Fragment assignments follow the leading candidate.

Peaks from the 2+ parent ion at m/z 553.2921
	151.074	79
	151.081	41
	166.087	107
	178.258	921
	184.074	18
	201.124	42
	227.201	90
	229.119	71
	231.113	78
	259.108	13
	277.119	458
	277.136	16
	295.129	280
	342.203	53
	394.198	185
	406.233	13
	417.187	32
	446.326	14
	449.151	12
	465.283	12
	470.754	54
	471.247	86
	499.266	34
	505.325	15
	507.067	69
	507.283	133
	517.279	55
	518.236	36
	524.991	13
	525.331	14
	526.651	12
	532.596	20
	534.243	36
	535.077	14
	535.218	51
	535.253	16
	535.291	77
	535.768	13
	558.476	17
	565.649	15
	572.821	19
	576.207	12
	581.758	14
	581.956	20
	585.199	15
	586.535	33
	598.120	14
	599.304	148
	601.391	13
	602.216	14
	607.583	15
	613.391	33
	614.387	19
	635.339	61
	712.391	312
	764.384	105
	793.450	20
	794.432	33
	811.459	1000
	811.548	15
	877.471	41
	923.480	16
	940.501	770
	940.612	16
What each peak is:
y1 166.09
y2 295.13
y3 394.20
y4 507.28
y5 635.34
y6 764.38
y7 877.47
b2 229.12
b3 342.20
b4 471.25
b5 599.30
b6 712.39
b7 811.46
b8 940.50
y2-H2O 277.12
b7-H2O 793.45
b7-NH3 794.43
b8-NH3 923.48
a2 201.12
Suggested sequence: DIIEQLVEF - high
PTMs: none
Elemental formula: C51H80N10O17
Theoretical neutral mass: 1104.5703 Da
Backbone bonds with an ion: 7 of 8
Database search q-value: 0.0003
Protein's organism: Homo sapiens
Residues whose order the peaks leave open: D1-I2

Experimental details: Species: Homo sapiens. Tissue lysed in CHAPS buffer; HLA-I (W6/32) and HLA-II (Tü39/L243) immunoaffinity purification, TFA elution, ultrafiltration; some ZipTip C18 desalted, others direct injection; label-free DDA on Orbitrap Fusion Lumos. Undigested sample; no protease applied. Instrument: Orbitrap Fusion Lumos; fragmentation: CID.